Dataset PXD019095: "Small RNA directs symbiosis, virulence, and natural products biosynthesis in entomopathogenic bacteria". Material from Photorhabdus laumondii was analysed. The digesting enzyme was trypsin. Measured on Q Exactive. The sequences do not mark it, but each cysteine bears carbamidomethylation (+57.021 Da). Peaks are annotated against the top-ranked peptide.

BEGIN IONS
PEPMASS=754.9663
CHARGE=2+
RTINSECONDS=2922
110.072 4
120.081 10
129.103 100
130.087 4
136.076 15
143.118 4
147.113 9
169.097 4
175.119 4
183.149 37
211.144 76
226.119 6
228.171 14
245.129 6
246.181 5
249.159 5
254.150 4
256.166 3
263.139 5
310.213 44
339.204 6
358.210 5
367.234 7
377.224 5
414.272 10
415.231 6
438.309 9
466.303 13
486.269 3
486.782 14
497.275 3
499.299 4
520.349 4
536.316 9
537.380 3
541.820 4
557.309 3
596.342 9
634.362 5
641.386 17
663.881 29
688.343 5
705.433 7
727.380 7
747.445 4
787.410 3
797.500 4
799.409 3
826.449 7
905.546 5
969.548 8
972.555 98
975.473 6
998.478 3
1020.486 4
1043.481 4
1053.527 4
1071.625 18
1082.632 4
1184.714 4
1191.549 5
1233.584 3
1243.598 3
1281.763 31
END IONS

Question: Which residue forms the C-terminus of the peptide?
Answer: Lysine [K].

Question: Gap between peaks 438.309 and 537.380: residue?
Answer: A gap of 99.071 fits valine (V), residue mass 99.068.

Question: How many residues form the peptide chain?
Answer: Residues: 14.

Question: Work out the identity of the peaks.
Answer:
y1+ +K 147.113
y2+ +V 246.181
y3+ +M 377.224
y6+ +SAV 634.362
y7+ +L 747.445
y9+ +PQ 972.555
y9++ 486.782
y10+ +V 1071.625
y10++ 536.316
y11+ +I 1184.714
y12+ +P 1281.763
y12++ 641.386
y13++ +K 705.433
b2+ +VK 228.171
b4+ +PI 438.309
b5+ +V 537.380
y1-H2O+ 129.103
y1-NH3+ 130.087
b2-NH3+ 211.144
b5-NH3+ 520.349
int PQ 226.119
int PIV 310.213
int PQL 339.204
int PQLSA 497.275
int PQLSAV 596.342

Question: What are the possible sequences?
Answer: VKPIVPQLSAVMVK
Estimated probability: 99%

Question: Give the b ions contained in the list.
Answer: b2, b4 and b5.

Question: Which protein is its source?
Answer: 6-carboxy-5,6,7,8-tetrahydropterin synthase (queD, A0A6L9JMC3), residues 95 to 108.